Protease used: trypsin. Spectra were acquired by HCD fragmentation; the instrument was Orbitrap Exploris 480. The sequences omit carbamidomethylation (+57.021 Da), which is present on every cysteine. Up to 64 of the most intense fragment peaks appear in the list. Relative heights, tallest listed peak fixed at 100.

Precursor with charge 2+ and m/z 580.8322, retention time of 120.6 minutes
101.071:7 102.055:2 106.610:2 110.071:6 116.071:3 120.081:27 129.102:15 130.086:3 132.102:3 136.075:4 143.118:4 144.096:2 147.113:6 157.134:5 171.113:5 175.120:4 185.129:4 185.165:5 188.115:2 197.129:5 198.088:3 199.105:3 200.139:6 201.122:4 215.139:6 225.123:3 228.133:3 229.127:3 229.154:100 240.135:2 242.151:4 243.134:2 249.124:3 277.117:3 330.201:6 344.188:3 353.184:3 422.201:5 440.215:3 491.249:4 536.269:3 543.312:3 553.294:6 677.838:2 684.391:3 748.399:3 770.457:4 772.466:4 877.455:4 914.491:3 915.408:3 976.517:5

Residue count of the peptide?
Number of residues: 10.

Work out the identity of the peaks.
132.10,y1 +L
229.15,y2 +P
330.20,y3 +T
243.13,b2 +EL
684.39,b6
772.47,y7-H2O
225.12,b2-H2O
353.18,b3-H2O
440.22,b4-H2O
553.29,b5-H2O
914.49,b8-H2O
102.06,a1
215.14,a2
171.11,int. TP-CO
199.11,int. TP
201.12,int. SL
242.15,int. LQ
249.12,int. FT
101.07,imm Q
120.08,imm F

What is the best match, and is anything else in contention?
ELQSLLFTPL
Estimated confidence: 0.98

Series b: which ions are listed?
b2 and b6.

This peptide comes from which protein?
NAD-dependent protein deacylase (cobB, A0A415NDM1, Bacteroides intestinalis), residues 226 to 235.